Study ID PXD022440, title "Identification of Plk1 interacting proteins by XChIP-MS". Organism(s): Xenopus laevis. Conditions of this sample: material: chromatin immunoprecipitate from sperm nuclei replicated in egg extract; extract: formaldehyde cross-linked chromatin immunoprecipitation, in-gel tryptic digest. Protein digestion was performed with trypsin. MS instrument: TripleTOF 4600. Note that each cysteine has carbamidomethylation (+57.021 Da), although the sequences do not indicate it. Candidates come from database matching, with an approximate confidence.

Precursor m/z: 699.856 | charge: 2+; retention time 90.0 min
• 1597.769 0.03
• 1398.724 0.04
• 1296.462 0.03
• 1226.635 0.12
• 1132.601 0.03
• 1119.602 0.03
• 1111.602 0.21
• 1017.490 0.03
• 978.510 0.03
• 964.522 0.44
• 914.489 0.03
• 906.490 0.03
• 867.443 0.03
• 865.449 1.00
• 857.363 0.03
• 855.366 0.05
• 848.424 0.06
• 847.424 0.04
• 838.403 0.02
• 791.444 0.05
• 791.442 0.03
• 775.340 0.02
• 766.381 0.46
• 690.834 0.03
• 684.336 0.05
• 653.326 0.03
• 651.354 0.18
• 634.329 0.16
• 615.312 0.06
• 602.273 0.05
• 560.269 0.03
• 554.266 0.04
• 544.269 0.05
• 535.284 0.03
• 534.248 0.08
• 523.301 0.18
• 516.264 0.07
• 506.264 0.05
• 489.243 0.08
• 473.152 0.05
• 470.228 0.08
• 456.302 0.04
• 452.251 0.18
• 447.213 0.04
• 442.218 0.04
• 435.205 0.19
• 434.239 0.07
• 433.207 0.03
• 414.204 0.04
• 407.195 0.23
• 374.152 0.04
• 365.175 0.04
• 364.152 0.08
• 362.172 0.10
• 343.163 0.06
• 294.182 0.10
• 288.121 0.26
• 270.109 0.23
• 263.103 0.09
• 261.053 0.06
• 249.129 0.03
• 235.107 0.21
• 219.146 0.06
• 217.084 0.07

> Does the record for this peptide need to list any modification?
No reportable modification.

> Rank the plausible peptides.
  ATDFVVDQAGTFK (0.99)

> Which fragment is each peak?
217.084: internal-TD | 235.107: internal-DF-CO | 263.103: internal-DF | 270.109: b3-H2O | 288.121: b3 | 294.182: y2 | 343.163: internal-VDQ | 362.172: internal-DFV | 364.152: internal-TDF | 414.204: internal-VDQA | 434.239: y4-H2O | 452.251: y4 | 506.264: y5-NH3 | 523.301: y5 | 534.248: b5 | 615.312: b6-H2O | 634.329: y6-NH3 | 651.354: y6 | 690.834: precursor-H2O++ | 766.381: y7 | 847.424: y8-H2O | 848.424: y8-NH3 | 865.449: y8 | 964.522: y9 | 1111.602: y10 | 1226.635: y11

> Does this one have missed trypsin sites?
No missed sites.

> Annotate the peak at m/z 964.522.
m/z: 964.522 | Ion: y9 | Description: the last 9 residues (VVDQAGTFK), charge 1+